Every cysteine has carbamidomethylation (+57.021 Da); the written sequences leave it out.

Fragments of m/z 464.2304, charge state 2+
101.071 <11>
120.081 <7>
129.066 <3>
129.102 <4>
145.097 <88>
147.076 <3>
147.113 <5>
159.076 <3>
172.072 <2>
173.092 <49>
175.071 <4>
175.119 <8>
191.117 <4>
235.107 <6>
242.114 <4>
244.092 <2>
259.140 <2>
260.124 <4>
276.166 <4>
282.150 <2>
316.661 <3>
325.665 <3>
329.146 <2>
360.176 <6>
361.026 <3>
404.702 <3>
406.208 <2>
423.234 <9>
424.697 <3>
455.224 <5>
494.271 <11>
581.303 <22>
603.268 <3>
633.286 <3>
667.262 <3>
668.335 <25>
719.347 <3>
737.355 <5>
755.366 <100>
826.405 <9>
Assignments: [(175.12, "y1+ +R"), (276.17, "y2+ +T"), (423.23, "y3+ +F"), (494.27, "y4+ +A"), (581.30, "y5+ +S"), (668.34, "y6+ +S"), (755.37, "y7+ +S"), (826.41, "y8+ +A"), (173.09, "b2+ +TA"), (260.12, "b3+ +S"), (259.14, "y2-NH3+"), (406.21, "y3-NH3+"), (282.15, "y5-H2O++"), (325.67, "y6-H2O++"), (737.36, "y7-H2O+"), (404.70, "y8-H2O++"), (242.11, "b3-H2O+"), (329.15, "b4-H2O+"), (145.10, "a2+"), (455.22, "parent-H2O++"), (147.08, "int(SS-CO)"), (159.08, "int(AS)"), (175.07, "int(SS)"), (120.08, "imm. F")]
First choice: TASSSAFTR
Confidence: 0.99
Modifications: none
Mass error: +0.5 ppm
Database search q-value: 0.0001

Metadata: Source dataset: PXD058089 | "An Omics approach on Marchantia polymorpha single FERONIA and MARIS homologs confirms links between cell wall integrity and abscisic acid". The sample derives from Marchantia polymorpha. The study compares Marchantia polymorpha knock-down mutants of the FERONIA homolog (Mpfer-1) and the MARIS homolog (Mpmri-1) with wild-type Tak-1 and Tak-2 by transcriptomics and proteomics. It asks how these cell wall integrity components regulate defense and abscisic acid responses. Conditions of this sample: run type: fraction series; material: thallus with rhizoids; pooled conditions: Tak-1, Tak-2, Mpfer-1, Mpmri-1; extract: strong cation exchange fractionation; fraction: SCX fraction 5. The protein sample was treated with trypsin for digestion. Fragmentation was carried out by HCD, with Q Exactive Plus as the instrument.